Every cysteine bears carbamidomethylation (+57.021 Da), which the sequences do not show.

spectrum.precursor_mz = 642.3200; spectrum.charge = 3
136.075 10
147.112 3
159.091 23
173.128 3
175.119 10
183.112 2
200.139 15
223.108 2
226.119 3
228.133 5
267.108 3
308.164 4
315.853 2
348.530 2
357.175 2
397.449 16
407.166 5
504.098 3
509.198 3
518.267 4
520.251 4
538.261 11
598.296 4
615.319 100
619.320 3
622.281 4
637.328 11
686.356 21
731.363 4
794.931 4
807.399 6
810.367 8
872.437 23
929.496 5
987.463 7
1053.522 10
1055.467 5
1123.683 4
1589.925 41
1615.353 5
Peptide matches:
  EHSALVTSIDWAPQTNR (99%)
Modifications: none | Elemental formula: C83H129N25O28 | Error: -3.0 ppm | Explained intensity: 63% | Backbone bonds with an ion: 9 of 16 | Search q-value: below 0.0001 | Precursor neutral mass: 1923.938 Da
Labelled peaks: Imm-W = 159.091, y1 = 175.119, internal PQ = 226.119, b2 = 267.108, y5^2+ = 308.164, b4-18 = 407.166, y4 = 518.267, b5-18 = 520.251, b5 = 538.261, y5-17 = 598.296, y5 = 615.319, b6-18 = 619.320, b6 = 637.328, y6 = 686.356, b8-18 = 807.399, y7 = 872.437, y8 = 987.463, b10 = 1053.522
Looks chimeric with: NLEAVETLGSTSTICSDK/3 at m/z 642.31, with y1 = 147.112, b2 = 228.133, b3 = 357.175, y4 = 509.198, y5 = 622.281, y7 = 810.367, y10 = 1055.467

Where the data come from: Sample source (organism): Schistosoma mansoni. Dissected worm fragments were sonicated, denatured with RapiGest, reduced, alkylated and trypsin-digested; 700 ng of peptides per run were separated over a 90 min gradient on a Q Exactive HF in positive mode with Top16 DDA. Experimental condition: material: esophageal fragment of adult worm; time: adult, 45 days after mouse infection. Digestion: trypsin. Measurements were performed with Q Exactive HF as the instrument.